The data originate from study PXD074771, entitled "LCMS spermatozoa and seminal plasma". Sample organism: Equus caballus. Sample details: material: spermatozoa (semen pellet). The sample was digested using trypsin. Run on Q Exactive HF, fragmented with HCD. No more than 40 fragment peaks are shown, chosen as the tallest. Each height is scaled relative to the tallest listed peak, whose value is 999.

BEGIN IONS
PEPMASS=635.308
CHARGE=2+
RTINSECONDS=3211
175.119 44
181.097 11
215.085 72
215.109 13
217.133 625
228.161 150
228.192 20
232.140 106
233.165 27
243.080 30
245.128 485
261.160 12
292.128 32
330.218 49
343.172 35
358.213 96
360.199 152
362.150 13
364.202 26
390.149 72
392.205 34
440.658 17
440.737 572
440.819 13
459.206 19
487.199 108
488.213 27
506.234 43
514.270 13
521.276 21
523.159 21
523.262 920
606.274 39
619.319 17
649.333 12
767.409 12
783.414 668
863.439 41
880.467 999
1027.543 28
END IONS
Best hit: C(pyrocam)VFPFIYQGR
Confidence: fair, 75%
Measured neutral mass: 1268.601 Da
Fragment matches: 175.119 [y1], 215.085 [a2], 217.133 [internal FP-CO], 232.140 [y2], 233.165 [internal FI-CO], 243.080 [b2], 245.128 [internal FP], 261.160 [internal FI], 292.128 [internal YQ], 343.172 [y3-NH3], 358.213 [internal PFI], 360.199 [y3], 362.150 [a3], 390.149 [b3], 440.737 [y7^2+], 459.206 [a4], 487.199 [b4], 506.234 [y4-NH3], 514.270 [y8^2+], 521.276 [internal PFIY], 523.262 [y4], 619.319 [y5-NH3], 649.333 [internal PFIYQ], 783.414 [y6], 863.439 [y7-NH3], 880.467 [y7], 1027.543 [y8]